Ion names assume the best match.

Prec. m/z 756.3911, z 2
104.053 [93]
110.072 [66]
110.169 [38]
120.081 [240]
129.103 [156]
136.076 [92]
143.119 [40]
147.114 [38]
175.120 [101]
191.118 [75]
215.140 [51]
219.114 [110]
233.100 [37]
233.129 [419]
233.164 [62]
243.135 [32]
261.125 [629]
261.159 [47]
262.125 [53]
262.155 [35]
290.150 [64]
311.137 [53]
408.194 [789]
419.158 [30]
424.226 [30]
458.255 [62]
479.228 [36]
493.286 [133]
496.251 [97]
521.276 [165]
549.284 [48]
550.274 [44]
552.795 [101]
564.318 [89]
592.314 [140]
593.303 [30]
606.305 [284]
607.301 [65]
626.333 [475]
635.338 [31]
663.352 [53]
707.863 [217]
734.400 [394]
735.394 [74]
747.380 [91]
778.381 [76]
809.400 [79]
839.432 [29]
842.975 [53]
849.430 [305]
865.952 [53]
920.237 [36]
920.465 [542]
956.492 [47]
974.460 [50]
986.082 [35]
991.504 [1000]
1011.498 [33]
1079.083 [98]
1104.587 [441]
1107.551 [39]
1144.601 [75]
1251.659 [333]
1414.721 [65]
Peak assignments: 991.504 is y10, 408.194 is b3, 261.125 is b2, 920.465 is y9, 626.333 is y12^2, 1104.587 is y11, 233.129 is a2, 734.400 is y7, 1251.659 is y12, 849.430 is y8, 606.305 is y6, 120.081 is immonium F, 707.863 is y13^2, 521.276 is b4, 592.314 is b5, 493.286 is a4, 552.795 is y11^2, 175.120 is y1, 496.251 is y10^2, 104.053 is immonium M, 136.076 is immonium Y, 747.380 is precursor-H2O^2, 564.318 is a5, 778.381 is b7, 1414.721 is y13, 233.164 is int. FI-CO, 663.352 is b6, 549.284 is y5, 261.159 is int. FI, 262.155 is y2, 424.226 is int. YFI
Best candidate: PYFIAADKGGMVSR
Confidence: 0.99
Modified residues: none; Theoretical neutral mass: 1510.7602 Da; Precursor mass error: +4.9 ppm; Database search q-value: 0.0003

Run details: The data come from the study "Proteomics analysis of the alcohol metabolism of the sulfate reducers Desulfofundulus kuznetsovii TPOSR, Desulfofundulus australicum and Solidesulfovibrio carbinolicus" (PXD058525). Digestion enzyme: trypsin. The peptide ions were fragmented by HCD; the mass spectrometer was Orbitrap Exploris 480.